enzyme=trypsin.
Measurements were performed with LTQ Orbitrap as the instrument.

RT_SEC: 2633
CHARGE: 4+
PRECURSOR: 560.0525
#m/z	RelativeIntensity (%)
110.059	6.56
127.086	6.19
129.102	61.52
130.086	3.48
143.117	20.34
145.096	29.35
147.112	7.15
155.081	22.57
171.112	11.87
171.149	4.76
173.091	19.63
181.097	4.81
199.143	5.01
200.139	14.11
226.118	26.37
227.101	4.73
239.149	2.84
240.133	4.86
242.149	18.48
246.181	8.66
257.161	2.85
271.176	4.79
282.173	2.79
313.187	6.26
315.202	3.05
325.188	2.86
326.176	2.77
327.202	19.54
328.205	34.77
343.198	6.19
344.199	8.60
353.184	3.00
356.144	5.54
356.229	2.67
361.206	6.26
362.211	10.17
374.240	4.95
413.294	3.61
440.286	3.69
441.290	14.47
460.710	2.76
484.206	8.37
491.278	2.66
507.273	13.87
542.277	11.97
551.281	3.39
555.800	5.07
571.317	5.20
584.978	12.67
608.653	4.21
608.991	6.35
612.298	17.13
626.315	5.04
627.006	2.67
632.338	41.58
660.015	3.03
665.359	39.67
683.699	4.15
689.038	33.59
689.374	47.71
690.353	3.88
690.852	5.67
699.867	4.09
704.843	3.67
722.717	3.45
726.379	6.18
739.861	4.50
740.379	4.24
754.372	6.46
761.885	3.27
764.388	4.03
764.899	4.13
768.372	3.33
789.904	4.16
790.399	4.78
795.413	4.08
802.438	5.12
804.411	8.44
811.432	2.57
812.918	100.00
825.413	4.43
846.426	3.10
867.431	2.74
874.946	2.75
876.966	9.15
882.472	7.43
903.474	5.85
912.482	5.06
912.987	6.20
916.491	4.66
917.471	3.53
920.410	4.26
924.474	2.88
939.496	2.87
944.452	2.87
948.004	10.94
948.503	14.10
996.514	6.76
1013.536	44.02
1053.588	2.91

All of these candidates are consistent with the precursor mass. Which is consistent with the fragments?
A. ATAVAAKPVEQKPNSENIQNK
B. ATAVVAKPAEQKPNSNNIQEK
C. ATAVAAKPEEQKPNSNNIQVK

Candidate C. The matched b and y ions number 16 for A, 8 for B and 25 for C.

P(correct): 0.99
Interpreted peaks: 147.112: y1 +K; 246.181: y2 +V; 374.240: y3 +Q; 802.438: y7; 916.491: y8 +N; 1013.536: y9 +P; 507.273: y9 2+; 571.317: y10 2+ +K; 699.867: y12 2+ +EQ; 764.388: y13 2+ +E; 812.918: y14 2+ +P; 542.277: y14 3+; 876.966: y15 2+ +K; 584.978: y15 3+; 912.482: y16 2+ +A; 608.653: y16 3+; 948.004: y17 2+ +A; 632.338: y17 3+; 665.359: y18 3+ +V; 689.038: y19 3+ +A; 722.717: y20 3+ +T; 173.091: b2 +AT; 343.198: b4 +AV; 761.885: b15 2+; 996.514: b19 2+; 129.102: y1-H2O; 130.086: y1-NH3; 356.229: y3-H2O; 690.852: y12-H2O 2+; 804.411: y14-NH3 2+; 903.474: y16-H2O 2+; 939.496: y17-NH3 2+; 155.081: b2-H2O; 226.118: b3-H2O; 325.188: b4-H2O; 867.431: b17-NH3 2+; 145.096: a2; 315.202: a4; 555.800: precursor-NH3 4+; 143.117: internal AV-CO; 171.112: internal AV; 200.139: internal AK; 227.101: internal PE; 242.149: internal IQ; 257.161: internal QK; 271.176: internal AAK; 313.187: internal AVAA; 356.144: internal PEE; 484.206: internal PEEQ; 612.298: internal PEEQK; 608.991: y16 3+ M+1; 689.374: y19 3+ M+1; 912.987: y16 2+ M+1; 948.503: y17 2+ M+1